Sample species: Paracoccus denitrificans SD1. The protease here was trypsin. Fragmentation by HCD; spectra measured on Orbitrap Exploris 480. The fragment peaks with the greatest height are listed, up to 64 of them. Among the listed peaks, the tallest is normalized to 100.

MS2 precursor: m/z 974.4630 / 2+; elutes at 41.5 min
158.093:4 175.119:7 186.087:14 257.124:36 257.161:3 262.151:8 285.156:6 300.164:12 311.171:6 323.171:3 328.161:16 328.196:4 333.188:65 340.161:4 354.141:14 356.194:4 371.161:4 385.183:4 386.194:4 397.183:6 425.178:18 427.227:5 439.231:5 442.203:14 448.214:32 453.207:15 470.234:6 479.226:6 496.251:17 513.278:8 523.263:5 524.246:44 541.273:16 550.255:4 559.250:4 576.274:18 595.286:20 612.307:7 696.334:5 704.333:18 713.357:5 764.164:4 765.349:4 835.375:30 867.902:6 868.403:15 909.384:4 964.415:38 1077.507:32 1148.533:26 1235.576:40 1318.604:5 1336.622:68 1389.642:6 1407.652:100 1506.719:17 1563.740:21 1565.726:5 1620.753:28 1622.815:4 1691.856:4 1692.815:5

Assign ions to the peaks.
158.09 (y1-NH3), 175.12 (y1), 186.09 (int AN), 257.12 (b3), 262.15 (y2), 285.16 (int AGGV), 300.16 (a4), 328.16 (b4), 333.19 (y3), 385.18 (b5), 425.18 (b6-NH3), 442.20 (b6), 448.21 (y4), 513.28 (a7), 523.26 (b7-H2O), 524.25 (b7-NH3), 541.27 (b7), 559.25 (y5-NH3), 576.27 (y5), 595.29 (b8-NH3), 612.31 (b8), 696.33 (b9-NH3), 704.33 (y6), 713.36 (b9), 835.38 (y7), 964.42 (y8), 1077.51 (y9), 1148.53 (y10), 1235.58 (y11), 1318.60 (y12-H2O), 1336.62 (y12), 1389.64 (y13-H2O), 1407.65 (y13), 1506.72 (y14), 1563.74 (y15), 1620.75 (y16)

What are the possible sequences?
1. AANAGGVATSALEMQQN[+0.9840]ASR, confident

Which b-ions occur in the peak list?
b3, b4, b5, b6, b7, b8 and b9.